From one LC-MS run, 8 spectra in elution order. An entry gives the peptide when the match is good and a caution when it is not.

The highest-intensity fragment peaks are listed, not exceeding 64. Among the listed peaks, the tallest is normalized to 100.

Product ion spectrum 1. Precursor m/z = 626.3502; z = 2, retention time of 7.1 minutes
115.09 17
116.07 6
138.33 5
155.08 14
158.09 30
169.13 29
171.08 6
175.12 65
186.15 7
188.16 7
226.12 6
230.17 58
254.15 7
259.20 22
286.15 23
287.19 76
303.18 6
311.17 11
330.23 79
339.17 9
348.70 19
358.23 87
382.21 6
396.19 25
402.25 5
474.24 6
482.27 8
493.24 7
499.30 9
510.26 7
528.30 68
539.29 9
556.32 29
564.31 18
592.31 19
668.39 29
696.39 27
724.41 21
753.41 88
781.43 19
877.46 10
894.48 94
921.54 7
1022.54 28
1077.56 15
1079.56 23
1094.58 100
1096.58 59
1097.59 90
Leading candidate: [+229.1629]-GAP[+15.9949]GPAGPVGAR (highly likely)
Assignments: 155.08 [internal-GP]; 158.09 [y1-NH3]; 171.08 [internal-P[+15.9949]G]; 175.12 [y1]; 226.12 [internal-GPA]; 230.17 [cleaved tag]; 254.15 [internal-GPV]; 259.20 [a1]; 286.15 [y3-NH3]; 287.19 [b1]; 303.18 [y3]; 311.17 [internal-GPVG]; 330.23 [a2]; 339.17 [internal-AP[+15.9949]GP]; 358.23 [b2]; 396.19 [internal-P[+15.9949]GPAG]; 402.25 [y4]; 482.27 [y5-NH3]; 493.24 [internal-P[+15.9949]GPAGP]; 499.30 [y5]; 528.30 [b4]; 539.29 [y6-NH3]; 556.32 [y6]; 668.39 [a6]; 696.39 [b6]; 724.41 [y8]; 753.41 [b7]; 781.43 [y9]; 877.46 [y10-NH3]; 894.48 [y10]

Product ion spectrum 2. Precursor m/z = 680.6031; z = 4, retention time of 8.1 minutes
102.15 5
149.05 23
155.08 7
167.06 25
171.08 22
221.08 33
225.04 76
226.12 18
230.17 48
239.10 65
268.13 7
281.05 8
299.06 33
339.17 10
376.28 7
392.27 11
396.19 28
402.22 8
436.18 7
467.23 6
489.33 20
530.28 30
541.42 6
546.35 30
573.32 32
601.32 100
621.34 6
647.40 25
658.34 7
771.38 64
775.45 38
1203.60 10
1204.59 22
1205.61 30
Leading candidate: [+229.1629]-GDAGAP[+15.9949]GPAGATGAP[+15.9949]GPQGPVGATGP[+15.9949]K[+229.1629] (less likely)
Assignments: 226.12 [internal-GPA]; 230.17 [cleaved tag]; 268.13 [internal-P[+15.9949]GP]; 339.17 [internal-AP[+15.9949]GP]; 376.28 [y1]; 396.19 [internal-P[+15.9949]GPQ]; 402.22 [b2]; 467.23 [internal-P[+15.9949]GPAGA]; 489.33 [y2]; 530.28 [b4]; 546.35 [y3]; 573.32 [a5]; 601.32 [b5]; 647.40 [y4]; 771.38 [b7]; 775.45 [y6]

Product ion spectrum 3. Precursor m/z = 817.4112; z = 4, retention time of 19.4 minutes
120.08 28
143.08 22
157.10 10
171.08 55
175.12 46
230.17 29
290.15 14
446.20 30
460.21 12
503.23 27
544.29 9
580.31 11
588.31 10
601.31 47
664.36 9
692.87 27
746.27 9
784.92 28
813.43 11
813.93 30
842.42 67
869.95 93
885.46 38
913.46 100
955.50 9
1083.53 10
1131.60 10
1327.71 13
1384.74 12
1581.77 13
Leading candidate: [+229.1629]-GEQGPSGAP[+15.9949]GFQGLP[+15.9949]GP[+15.9949]AGPVGEAGK[+229.1629]P[+15.9949]GDR (about even)
Assignments: 120.08 [imm F]; 143.08 [internal-P[+15.9949]G-CO]; 157.10 [internal-VG]; 171.08 [internal-P[+15.9949]G]; 175.12 [y1]; 230.17 [cleaved tag]; 290.15 [y2]; 446.20 [internal-P[+15.9949]GFQ]; 460.21 [y4]; 503.23 [internal-P[+15.9949]GFQG]; 544.29 [b3]; 580.31 [y16 3+]; 601.31 [b4]; 664.36 [y11 2+]; 692.87 [y12 2+]; 784.92 [y14 2+]; 813.43 [y15 2+]; 842.42 [b7]; 869.95 [y16 2+]; 885.46 [a8]; 913.46 [b8]; 1083.53 [b10]; 1131.60 [y9]; 1327.71 [y11]; 1384.74 [y12]

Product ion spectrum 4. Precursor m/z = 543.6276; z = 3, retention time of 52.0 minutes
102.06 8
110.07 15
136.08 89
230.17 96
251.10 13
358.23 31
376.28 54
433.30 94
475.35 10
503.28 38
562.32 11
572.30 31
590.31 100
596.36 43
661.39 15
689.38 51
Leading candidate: [+229.1629]-WSSVVEDYGK[+229.1629] picked at isotope +1 (almost certain)
Assignments: 102.06 [imm E]; 136.08 [imm Y]; 230.17 [cleaved tag]; 376.28 [y1]; 433.30 [y2]; 503.28 [b2]; 562.32 [a3]; 572.30 [b3-H2O]; 590.31 [b3]; 596.36 [y3]; 661.39 [a4]; 689.38 [b4]

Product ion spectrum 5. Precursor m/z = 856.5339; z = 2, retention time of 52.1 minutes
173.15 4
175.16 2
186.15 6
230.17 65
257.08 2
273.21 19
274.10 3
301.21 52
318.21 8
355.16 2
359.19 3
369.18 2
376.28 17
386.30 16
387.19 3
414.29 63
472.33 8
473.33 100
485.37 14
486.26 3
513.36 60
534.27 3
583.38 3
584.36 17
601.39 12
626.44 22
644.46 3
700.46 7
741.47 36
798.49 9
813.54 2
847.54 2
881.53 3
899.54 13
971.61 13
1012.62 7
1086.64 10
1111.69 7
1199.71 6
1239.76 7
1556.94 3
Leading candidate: [+229.1629]-ALVLN[+0.9840]GTLVQPK[+229.1629] (almost certain)
Assignments: 230.17 [cleaved tag]; 273.21 [a1]; 274.10 [internal-N[+0.9840]GT]; 301.21 [b1]; 376.28 [y1]; 386.30 [a2]; 387.19 [internal-LN[+0.9840]GT]; 414.29 [b2]; 473.33 [y2]; 485.37 [a3]; 513.36 [b3]; 583.38 [y3-H2O]; 584.36 [y3-NH3]; 601.39 [y3]; 626.44 [b4]; 700.46 [y4]; 741.47 [b5]; 798.49 [b6]; 813.54 [y5]; 847.54 [precursor-H2O 2+]; 881.53 [b7-H2O]; 899.54 [b7]; 971.61 [y7]; 1012.62 [b8]; 1086.64 [y8]; 1111.69 [b9]; 1199.71 [y9]; 1239.76 [b10]

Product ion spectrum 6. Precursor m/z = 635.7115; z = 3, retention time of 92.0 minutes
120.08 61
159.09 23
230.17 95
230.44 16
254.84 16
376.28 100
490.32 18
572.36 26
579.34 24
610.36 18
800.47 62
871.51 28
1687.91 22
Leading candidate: [+229.1629]-TQLLDAVANLPYK[+229.1629] picked at isotope +1 (highly likely)
Assignments: 230.17 [cleaved tag]; 376.28 [y1]; 572.36 [b3]; 610.36 [y9 2+]; 800.47 [b5]; 871.51 [b6]

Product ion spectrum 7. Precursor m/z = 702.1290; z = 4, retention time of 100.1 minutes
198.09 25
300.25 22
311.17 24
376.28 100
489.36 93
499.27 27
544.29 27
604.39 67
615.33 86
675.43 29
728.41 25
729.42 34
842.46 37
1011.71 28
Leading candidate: [+229.1629]-NEAALNTALSENASLSAELADLK[+229.1629] picked at isotope +2 (more likely than not); else [+229.1629]-NEAALNTALSEN[+0.9840]ASLSAELADLK[+229.1629] picked at isotope +1 (less likely)
The 1 Da shift has two readings: isotope or deamidation.
Assignments (top candidate): 376.28 [y1]; 489.36 [y2]; 544.29 [b3]; 604.39 [y3]; 615.33 [b4]; 675.43 [y4]; 728.41 [b5]; 729.42 [b5 M+1]; 842.46 [b6]

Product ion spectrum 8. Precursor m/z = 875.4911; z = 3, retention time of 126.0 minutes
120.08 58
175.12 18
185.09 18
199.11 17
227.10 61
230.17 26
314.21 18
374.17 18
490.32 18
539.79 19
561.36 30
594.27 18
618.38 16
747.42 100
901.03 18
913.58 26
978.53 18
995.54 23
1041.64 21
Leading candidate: [+229.1629]-FLAGEFTTPEFIQTLVIALQR picked at isotope +1 (highly likely)
Assignments: 120.08 [imm F]; 175.12 [y1]; 199.11 [internal-TP]; 227.10 [internal-PE]; 230.17 [cleaved tag]; 314.21 [internal-TLV]; 374.17 [internal-PEF]; 490.32 [b2]; 561.36 [b3]; 618.38 [b4]; 747.42 [b5]; 913.58 [y8]; 995.54 [b7]; 1041.64 [y9]

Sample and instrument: The sample under study is from Danio rerio. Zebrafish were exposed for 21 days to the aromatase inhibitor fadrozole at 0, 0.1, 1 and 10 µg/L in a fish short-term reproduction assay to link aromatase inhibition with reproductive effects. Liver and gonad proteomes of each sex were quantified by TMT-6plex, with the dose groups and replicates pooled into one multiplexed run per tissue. Conditions of this sample: material: testis; time: 21 days exposure. The digesting enzyme was trypsin. The instrument used was Q Exactive.